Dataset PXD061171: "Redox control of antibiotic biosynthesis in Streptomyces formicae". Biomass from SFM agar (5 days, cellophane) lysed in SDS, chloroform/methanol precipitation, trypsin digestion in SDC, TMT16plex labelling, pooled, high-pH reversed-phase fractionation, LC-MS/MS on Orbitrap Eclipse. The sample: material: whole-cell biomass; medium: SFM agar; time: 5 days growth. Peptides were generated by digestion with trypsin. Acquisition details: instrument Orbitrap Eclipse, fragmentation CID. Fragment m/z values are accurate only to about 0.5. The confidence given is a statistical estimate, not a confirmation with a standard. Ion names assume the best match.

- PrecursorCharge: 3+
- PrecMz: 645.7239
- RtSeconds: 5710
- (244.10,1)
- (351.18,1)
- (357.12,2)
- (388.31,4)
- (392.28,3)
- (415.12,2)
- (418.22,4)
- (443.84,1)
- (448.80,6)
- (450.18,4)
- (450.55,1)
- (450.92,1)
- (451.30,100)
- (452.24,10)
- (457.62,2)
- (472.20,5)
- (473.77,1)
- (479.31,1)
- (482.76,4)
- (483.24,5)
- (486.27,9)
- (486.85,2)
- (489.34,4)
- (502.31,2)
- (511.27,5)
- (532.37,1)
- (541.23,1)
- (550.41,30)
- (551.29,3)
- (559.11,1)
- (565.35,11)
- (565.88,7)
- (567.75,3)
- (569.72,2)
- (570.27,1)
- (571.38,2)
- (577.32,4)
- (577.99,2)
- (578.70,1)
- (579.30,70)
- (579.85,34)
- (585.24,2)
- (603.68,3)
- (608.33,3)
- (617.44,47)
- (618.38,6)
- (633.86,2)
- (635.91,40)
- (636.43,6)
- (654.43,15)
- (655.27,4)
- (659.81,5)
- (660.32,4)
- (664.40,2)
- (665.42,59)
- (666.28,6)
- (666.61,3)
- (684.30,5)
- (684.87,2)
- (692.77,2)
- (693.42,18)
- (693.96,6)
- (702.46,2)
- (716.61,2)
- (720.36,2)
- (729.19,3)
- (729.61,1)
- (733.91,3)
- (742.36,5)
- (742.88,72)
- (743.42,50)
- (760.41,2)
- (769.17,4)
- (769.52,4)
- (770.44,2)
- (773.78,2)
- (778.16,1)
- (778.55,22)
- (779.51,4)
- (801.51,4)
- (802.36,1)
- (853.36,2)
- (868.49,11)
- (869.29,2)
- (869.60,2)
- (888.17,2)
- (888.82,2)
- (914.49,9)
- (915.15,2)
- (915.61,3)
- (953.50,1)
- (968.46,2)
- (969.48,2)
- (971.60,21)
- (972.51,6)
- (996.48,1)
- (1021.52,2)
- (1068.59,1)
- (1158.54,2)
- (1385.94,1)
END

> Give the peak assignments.
451.30 [y1], 550.41 [y2], 665.42 [y3], 778.55 [y4], 482.76 [y5(2+)], 1021.52 [y6], 511.27 [y6(2+)], 659.81 [y9(2+)], 418.22 [b1], 489.34 [b2], 617.44 [b4], 801.51 [b6], 914.49 [b7], 971.60 [b8], 486.27 [b8(2+)], 579.30 [b9(2+)], 635.91 [b10(2+)], 693.42 [b11(2+)], 742.88 [b12(2+)], 760.41 [y4-H2O], 392.28 [b6-H2O(2+)], 448.80 [b7-H2O(2+)], 733.91 [b12-H2O(2+)], 452.24 [y1 isotope], 551.29 [y2 isotope], 618.38 [b4 isotope], 666.28 [y3 isotope], 779.51 [y4 isotope], 802.36 [b6 isotope], 972.51 [b8 isotope]

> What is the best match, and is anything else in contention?
(+304.21)-LAGAPSLGWLDVK(+304.21)
Match probability: 99%